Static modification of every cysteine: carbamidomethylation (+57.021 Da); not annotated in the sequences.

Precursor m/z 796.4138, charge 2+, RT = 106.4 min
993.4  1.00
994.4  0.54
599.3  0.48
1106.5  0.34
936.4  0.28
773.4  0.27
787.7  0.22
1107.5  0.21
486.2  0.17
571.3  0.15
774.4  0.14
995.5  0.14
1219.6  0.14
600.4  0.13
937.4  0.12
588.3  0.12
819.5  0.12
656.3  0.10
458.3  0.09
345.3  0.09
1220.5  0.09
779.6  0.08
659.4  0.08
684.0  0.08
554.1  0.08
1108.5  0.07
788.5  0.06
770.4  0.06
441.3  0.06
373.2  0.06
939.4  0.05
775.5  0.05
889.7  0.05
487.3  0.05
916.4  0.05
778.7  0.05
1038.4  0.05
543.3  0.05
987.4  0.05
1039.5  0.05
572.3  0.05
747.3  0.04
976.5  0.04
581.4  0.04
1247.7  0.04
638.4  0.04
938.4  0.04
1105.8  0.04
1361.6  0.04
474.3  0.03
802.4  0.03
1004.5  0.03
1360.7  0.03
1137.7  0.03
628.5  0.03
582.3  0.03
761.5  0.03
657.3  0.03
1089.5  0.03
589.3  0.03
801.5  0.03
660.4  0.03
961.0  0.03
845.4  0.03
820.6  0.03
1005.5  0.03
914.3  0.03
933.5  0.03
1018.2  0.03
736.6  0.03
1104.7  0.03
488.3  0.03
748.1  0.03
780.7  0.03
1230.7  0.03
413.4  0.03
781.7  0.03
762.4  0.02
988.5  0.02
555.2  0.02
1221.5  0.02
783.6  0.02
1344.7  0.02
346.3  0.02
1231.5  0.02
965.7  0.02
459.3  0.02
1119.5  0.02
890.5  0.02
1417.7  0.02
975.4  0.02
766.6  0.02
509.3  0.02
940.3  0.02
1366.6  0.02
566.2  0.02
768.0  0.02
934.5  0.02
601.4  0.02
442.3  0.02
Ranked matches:
1. GPAFLIGYNANELGR 99%
Calculated mass: 1590.8154 Da
Mass error: -1.5 ppm
Bonds covered: 12 of 14
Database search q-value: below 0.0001
Annotated peaks:
- 993.4: y(9)
- 994.4: y(9) isotope
- 599.3: b(6)
- 1106.5: y(10)
- 936.4: y(8)
- 773.4: y(7)
- 787.7: parent-H2O 2+
- 1107.5: y(10) isotope
- 486.2: b(5)
- 571.3: a(6)
- 774.4: y(7) isotope
- 1219.6: y(11)
- 600.4: b(6) isotope
- 937.4: y(8) isotope
- 588.3: y(5)
- 819.5: b(8)
- 656.3: b(7)
- 458.3: a(5)
- 345.3: y(3)
- 1220.5: y(11) isotope
- 659.4: y(6)
- 373.2: b(4)
- 487.3: b(5) isotope
- 916.4: b(9)-NH3
- 987.4: b(10)-NH3
- 581.4: b(6)-H2O
- 1247.7: b(12)
- 638.4: b(7)-H2O
- 474.3: y(4)
- 1004.5: b(10)
- 1360.7: b(13)
- 657.3: b(7) isotope
- 1089.5: y(10)-NH3
- 589.3: y(5) isotope
- 801.5: b(8)-H2O
- 660.4: y(6) isotope
- 820.6: b(8) isotope
- 933.5: b(9)
- 988.5: b(10)-NH3 isotope
- 1417.7: b(14)
- 975.4: y(9)-H2O
- 1366.6: y(12)
- 934.5: b(9) isotope

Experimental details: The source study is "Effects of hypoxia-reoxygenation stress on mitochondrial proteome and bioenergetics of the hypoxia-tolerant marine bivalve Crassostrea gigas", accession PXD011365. The sample material stems from Magallana gigas. Experimental condition: material: gill mitochondria; extract: phosphoprotein-enriched mitochondrial proteins. Digestion was done with trypsin. Dissociation method: CID. Low-resolution MS/MS; allow 0.5 m/z on fragment masses.